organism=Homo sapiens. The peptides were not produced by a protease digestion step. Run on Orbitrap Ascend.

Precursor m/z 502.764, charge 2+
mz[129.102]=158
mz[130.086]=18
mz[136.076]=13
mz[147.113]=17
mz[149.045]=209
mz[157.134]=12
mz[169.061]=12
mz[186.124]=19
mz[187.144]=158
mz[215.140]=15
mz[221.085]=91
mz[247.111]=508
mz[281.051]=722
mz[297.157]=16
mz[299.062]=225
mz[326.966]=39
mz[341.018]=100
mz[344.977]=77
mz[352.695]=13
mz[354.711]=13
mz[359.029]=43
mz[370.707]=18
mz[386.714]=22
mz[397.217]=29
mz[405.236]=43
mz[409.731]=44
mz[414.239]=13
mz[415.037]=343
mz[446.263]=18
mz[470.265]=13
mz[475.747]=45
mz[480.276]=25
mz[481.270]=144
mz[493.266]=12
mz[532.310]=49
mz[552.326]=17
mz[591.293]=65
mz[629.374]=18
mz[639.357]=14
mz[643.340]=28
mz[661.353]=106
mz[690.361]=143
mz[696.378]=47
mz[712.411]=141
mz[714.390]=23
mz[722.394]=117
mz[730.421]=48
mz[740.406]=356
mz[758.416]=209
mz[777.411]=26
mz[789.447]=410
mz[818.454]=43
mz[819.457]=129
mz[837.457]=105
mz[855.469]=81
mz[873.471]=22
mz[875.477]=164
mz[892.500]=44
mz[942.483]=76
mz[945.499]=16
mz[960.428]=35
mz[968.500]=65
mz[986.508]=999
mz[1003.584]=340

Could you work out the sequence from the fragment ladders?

Converting the precursor at m/z 502.764 (2+) to neutral mass gives 1003.513 Da.

y ladder, read from the C-terminal end, beginning with water plus a proton (19.018):
y2 247.111: +228.093 = a gap consistent with D + L/I, or E + V, or M + P, or N + N
y? 591.293: +344.182 = a gap, left open
y? 690.361: +99.068 = V
y? 818.454: +128.093 = K
y? 875.477: +57.023 = G
From the final y ion to the whole peptide (MH+): 129.04 = E

The b ions, taken from the N-terminus, build up from a proton (1.007):
b? 414.239: +413.232 = a gap, left open
b? 758.416: +344.177 = a gap, left open
b? 855.469: +97.053 = P
Interval from the last b ion to the full peptide (MH+ less H2O): 131.04 = M

Partial sequence: EGKV<gap 344.177>PM.

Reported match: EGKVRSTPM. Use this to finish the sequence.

344.177 Da is RST, whose residues add up to 344.181.
Whole peptide: calculated 1003.512 Da, measured 1003.513.

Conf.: 99%
Fragment ions:
m/z 247.11: y2
m/z 591.29: y5
m/z 690.36: y6
m/z 818.45: y7
m/z 409.73: y7^2+
m/z 875.48: y8
m/z 414.24: b4
m/z 758.42: b7
m/z 855.47: b8
m/z 169.06: b2-18
m/z 297.16: b3-18
m/z 552.33: b5-18
m/z 639.36: b6-18
m/z 740.41: b7-18
m/z 370.71: b7-18^2+
m/z 837.46: b8-18
m/z 730.42: a7